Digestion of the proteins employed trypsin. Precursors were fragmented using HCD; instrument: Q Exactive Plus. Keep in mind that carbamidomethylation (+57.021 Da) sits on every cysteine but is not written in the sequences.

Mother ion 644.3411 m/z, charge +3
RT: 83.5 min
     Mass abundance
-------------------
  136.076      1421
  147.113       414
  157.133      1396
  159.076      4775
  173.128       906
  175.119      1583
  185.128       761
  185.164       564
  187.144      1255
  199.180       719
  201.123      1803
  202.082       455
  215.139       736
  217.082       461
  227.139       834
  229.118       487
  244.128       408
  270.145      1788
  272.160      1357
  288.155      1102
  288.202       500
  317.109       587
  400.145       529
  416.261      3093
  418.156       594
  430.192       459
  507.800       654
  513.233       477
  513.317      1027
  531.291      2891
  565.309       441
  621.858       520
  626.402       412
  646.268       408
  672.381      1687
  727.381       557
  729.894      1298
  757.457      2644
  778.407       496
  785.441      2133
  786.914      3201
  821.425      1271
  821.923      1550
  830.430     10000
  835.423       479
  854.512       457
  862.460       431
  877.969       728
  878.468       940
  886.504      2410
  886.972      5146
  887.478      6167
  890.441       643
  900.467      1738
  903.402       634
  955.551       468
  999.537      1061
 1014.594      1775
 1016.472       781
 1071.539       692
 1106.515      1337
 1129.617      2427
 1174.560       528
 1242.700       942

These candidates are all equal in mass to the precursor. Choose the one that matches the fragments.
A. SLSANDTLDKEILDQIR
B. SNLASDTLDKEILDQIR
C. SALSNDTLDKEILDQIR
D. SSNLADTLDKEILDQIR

C. Totals of matched b and y ions: 18 for A, 16 for B, 20 for C and 15 for D.

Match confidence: almost certain
Annotation: 175.119 y1; 288.202 y2; 416.261 y3; 531.291 y4; 757.457 y6; 886.504 y7; 1014.594 y8; 507.800 y8++; 1129.617 y9; 565.309 y9++; 1242.700 y10; 621.858 y10++; 672.381 y11++; 729.894 y12++; 786.914 y13++; 830.430 y14++; 886.972 y15++; 159.076 b2; 272.160 b3; 1174.560 b11; 778.407 y13-NH3++; 821.425 y14-H2O++; 821.923 y14-NH3++; 877.969 y15-H2O++; 878.468 y15-NH3++; 157.133 internal AL-CO; 173.128 internal LS-CO; 185.128 internal AL; 187.144 internal TL-CO; 201.123 internal LS; 202.082 internal SN; 215.139 internal TL; 217.082 internal DT; 229.118 internal LD; 244.128 internal DK; 317.109 internal SND; 418.156 internal SNDT; 430.192 internal LSND; 887.478 y15++ 13C